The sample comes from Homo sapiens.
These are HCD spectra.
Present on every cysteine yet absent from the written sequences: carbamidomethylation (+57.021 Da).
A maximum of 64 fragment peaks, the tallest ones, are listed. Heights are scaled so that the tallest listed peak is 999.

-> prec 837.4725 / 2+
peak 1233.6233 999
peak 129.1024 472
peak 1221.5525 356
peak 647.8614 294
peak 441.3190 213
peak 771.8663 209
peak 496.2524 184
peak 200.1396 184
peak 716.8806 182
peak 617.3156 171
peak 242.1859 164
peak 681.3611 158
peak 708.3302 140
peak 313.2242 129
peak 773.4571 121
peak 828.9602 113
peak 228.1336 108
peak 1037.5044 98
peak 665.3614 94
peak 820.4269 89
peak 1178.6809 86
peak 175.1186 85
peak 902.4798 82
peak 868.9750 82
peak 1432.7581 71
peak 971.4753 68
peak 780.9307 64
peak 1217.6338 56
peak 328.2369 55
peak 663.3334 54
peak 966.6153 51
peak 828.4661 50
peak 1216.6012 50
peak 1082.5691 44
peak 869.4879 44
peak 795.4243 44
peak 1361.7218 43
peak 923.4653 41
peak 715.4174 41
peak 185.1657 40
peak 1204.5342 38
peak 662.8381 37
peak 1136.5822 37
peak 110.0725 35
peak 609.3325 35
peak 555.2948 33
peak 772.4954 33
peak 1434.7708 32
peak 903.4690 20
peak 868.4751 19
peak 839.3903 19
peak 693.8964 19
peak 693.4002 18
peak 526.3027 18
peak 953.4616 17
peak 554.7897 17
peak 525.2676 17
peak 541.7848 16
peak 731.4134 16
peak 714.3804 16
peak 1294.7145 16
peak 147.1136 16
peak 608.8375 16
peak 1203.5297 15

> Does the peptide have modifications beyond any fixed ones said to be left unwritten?
Negative.

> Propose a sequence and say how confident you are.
{"IKAKPVNSKPDSAYR": "99%"}

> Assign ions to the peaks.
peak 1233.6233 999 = y11
peak 129.1024 472 = unknown
peak 1221.5525 356 = unknown
peak 647.8614 294 = unknown
peak 441.3190 213 = b4
peak 771.8663 209 = unknown
peak 496.2524 184 = y4
peak 200.1396 184 = internal KA
peak 716.8806 182 = y13 2+
peak 617.3156 171 = y11 2+
peak 242.1859 164 = b2
peak 681.3611 158 = y12 2+
peak 708.3302 140 = y6
peak 313.2242 129 = b3
peak 773.4571 121 = unknown
peak 828.9602 113 = prec-NH3 2+
peak 228.1336 108 = unknown
peak 1037.5044 98 = y9
peak 665.3614 94 = unknown
peak 820.4269 89 = unknown
peak 1178.6809 86 = b11
peak 175.1186 85 = y1
peak 902.4798 82 = unknown
peak 868.9750 82 = unknown
peak 1432.7581 71 = y13
peak 971.4753 68 = unknown
peak 780.9307 64 = y14 2+
peak 1217.6338 56 = unknown
peak 328.2369 55 = internal KAK
peak 663.3334 54 = unknown
peak 966.6153 51 = b9
peak 828.4661 50 = prec-H2O 2+
peak 1216.6012 50 = y11-NH3
peak 1082.5691 44 = unknown
peak 869.4879 44 = unknown
peak 795.4243 44 = unknown
peak 1361.7218 43 = y12
peak 923.4653 41 = y8
peak 715.4174 41 = unknown
peak 185.1657 40 = unknown
peak 1204.5342 38 = unknown
peak 662.8381 37 = unknown
peak 1136.5822 37 = y10
peak 110.0725 35 = unknown
peak 609.3325 35 = unknown
peak 555.2948 33 = unknown
peak 772.4954 33 = unknown
peak 1434.7708 32 = unknown
peak 903.4690 20 = unknown
peak 868.4751 19 = unknown
peak 839.3903 19 = unknown
peak 693.8964 19 = unknown
peak 693.4002 18 = unknown
peak 526.3027 18 = internal PVNSK
peak 953.4616 17 = unknown
peak 554.7897 17 = unknown
peak 525.2676 17 = unknown
peak 541.7848 16 = unknown
peak 731.4134 16 = unknown
peak 714.3804 16 = unknown
peak 1294.7145 16 = unknown
peak 147.1136 16 = unknown
peak 608.8375 16 = unknown
peak 1203.5297 15 = unknown

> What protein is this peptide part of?
Fatty acid CoA ligase Acsl3 (ACSL3, O95573), residues 55 to 69.

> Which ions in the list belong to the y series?
y1, y4, y6, y8, y9, y10, y11, y12, y13 and y14.